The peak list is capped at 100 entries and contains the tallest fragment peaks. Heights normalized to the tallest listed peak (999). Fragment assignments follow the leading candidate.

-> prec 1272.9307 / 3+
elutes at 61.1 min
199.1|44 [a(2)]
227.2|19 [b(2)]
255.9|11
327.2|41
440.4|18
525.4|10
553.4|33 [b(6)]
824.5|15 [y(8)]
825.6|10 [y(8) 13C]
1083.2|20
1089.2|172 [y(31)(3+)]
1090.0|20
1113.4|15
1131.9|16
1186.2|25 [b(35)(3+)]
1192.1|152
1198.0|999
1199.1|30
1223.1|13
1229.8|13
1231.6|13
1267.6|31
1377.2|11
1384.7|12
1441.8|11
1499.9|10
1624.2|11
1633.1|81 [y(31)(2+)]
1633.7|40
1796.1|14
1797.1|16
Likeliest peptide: LIPTGAPGNNEQYNMGMVGTHGLETSHADTFGGSISR 60%; alternatively anything else 40%
Observed mass: 3815.770 Da

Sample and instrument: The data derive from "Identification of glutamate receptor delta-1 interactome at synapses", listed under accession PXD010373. Sampled organism(s): Mus musculus. Conditions of this sample: strain: Swiss; material: brain synaptic membrane fraction; time: postnatal day 15; extract: immunoprecipitation, on-bead tryptic digest. The proteins were cleaved with trypsin. Run on Orbitrap Fusion Lumos, fragmented with HCD. Fragment tolerance: 0.5 m/z.